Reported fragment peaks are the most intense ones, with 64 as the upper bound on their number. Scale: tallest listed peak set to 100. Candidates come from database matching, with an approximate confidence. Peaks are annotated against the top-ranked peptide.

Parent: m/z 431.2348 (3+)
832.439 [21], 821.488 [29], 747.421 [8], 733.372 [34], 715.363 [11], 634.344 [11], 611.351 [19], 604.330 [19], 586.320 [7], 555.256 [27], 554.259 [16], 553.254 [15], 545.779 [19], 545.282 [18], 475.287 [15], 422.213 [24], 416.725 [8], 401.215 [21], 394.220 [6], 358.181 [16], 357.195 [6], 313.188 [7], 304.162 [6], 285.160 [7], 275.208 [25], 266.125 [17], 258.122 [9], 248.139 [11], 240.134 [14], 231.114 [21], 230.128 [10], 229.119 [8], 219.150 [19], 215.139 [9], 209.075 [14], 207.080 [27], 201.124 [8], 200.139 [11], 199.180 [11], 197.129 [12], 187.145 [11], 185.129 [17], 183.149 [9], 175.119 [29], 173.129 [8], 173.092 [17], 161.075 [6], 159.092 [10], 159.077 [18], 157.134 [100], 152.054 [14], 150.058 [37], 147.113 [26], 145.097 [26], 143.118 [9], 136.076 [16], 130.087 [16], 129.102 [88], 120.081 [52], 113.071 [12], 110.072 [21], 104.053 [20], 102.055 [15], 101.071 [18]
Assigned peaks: Q immonium = 101.071, E immonium = 102.055, F immonium = 120.081, y1-18 = 129.102, y1-17 = 130.087, y1 = 147.113, a2 = 157.134, b2 = 185.129, y2 = 275.208, b3 = 313.188, y6-18^2 = 358.181, y7^2 = 416.725, y4 = 475.287, y9-18^2 = 545.282, y9-17^2 = 545.779, y5-18 = 586.320, y5 = 604.330, y6-18 = 715.363, y6 = 733.372, y7 = 832.439
Top candidate: AIQFVEEAEKK
Est. probability: 99%
Modifications: none; Molecular formula: C58H94N14O19; Calculated mass: 1290.6820 Da; Precursor error: +0.5 ppm; Explained intensity: 44%; Cleavages seen: 8 of 10; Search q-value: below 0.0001; From protein: Alpha-soluble NSF attachment protein (DPMN_101682, A0A9D4R8J9); Residues the ladder does not order: A1-I2, A8-E9

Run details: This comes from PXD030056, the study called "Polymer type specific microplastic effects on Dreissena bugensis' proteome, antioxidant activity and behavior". Organism: Dreissena rostriformis bugensis. Digestive gland lysed in urea/thiourea/CHAPS buffer, sonicated, reduced, alkylated and trypsin-digested in solution; nano-LC on PepMap C18 (50 cm) with 170 min gradient; Q Exactive HF-X data-dependent acquisition, top 15. Sample conditions: material: digestive gland. The protease used was trypsin. Spectra were acquired on Q Exactive HF-X.